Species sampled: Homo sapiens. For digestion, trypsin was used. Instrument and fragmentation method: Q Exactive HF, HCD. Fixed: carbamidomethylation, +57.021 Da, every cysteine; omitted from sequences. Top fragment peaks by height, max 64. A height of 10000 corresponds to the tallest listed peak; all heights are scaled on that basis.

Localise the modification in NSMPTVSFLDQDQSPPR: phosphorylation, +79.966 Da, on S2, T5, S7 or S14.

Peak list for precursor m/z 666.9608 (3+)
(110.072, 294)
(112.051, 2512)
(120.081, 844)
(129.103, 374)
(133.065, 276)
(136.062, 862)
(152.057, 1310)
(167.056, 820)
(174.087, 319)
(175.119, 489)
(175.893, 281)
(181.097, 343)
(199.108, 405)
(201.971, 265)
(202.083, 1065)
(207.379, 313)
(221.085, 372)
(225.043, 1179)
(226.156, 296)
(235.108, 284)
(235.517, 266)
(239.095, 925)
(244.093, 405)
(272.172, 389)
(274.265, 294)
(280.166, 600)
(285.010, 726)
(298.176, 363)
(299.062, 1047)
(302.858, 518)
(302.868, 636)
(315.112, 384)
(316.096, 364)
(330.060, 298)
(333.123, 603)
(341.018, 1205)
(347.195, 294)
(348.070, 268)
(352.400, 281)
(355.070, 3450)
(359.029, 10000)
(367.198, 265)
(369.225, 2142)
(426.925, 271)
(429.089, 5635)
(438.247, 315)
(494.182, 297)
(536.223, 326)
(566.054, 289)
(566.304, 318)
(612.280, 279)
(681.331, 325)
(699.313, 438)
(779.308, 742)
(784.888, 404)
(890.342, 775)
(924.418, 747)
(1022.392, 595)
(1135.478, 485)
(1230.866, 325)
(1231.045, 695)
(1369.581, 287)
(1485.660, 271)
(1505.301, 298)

A modification at S14 accounts for y6 at 779.308, y8 at 1022.392 and y9 at 1135.478, whereas one at S7 does not. The assignment to S14 agrees with y6 at 779.308, y8 at 1022.392 and y9 at 1135.478, while the assignment to T5 does not. The fragment evidence, b2 at 202.083, b3 at 333.123 and y6 at 779.308, agrees with S14 but not with S2. The residue carrying it is S14: NSMPTVSFLDQDQS[Phospho]PPR.

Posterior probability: 99%
What each peak is: 175.119: y1 | 272.172: y2 | 369.225: y3 | 536.223: y4 | 779.308: y6 | 1022.392: y8 | 1135.478: y9 | 1369.581: y11 | 202.083: b2 | 333.123: b3 | 438.247: y4-H3PO4 | 566.304: y5-H3PO4 | 681.331: y6-H3PO4 | 890.342: y7-NH3 | 924.418: y8-H3PO4 | 784.888: y14-H3PO4^2 | 315.112: b3-H2O | 316.096: b3-NH3 | 612.280: b6-H2O | 699.313: b7-H2O | 174.087: a2 | 280.166: PTV-H2O internal | 298.176: PTV internal | 120.081: imm. F